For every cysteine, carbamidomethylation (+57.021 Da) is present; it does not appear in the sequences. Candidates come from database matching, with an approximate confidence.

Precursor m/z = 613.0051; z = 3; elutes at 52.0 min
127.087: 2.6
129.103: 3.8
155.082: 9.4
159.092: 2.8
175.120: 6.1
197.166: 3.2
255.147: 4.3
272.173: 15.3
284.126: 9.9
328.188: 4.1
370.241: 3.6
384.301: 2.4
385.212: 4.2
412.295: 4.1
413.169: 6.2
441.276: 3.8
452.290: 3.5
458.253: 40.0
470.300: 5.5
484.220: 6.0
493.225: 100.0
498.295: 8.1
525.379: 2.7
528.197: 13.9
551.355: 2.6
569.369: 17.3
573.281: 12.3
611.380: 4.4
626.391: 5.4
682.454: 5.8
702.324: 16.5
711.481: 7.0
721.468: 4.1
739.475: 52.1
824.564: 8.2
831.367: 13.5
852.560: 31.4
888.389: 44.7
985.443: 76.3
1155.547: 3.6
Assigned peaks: 175.120 is y(1) +R, 272.173 is y(2) +P, 458.253 is y(3) +W, 573.281 is y(4) +D, 702.324 is y(5) +E, 831.367 is y(6) +E, 888.389 is y(7) +G, 985.443 is y(8) +P, 493.225 is y(8)^2+, 1155.547 is y(10) +GL, 470.300 is b(4), 569.369 is b(5) +V, 682.454 is b(6) +I, 739.475 is b(7) +G, 370.241 is b(7)^2+, 852.560 is b(8) +L, 255.147 is y(2)-17, 484.220 is y(8)-18^2+, 452.290 is b(4)-18, 551.355 is b(5)-18, 721.468 is b(7)-18, 711.481 is a(7), 824.564 is a(8), 127.087 is int. PG-28, 155.082 is int. PG, 284.126 is int. PGE, 328.188 is int. LDV, 385.212 is int. DVIG, 413.169 is int. PGEE, 441.276 is int. ILDV, 528.197 is int. PGEED, 159.092 is immonium W
Proposed peptides:
1) KILDVIGLPGEEDWPR (99%)
Chemical formula: C84H133N21O25 | Monoisotopic mass: 1835.9781 Da | Precursor mass error: +8.3 ppm | Explained intensity: 94% | Bond coverage: 12 of 15 | Species: Homo sapiens | Observed mass: 1835.993 Da | Residues the ladder does not order: K1-D4

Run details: Source organism: Homo sapiens. MS2 fragmentation method: HCD.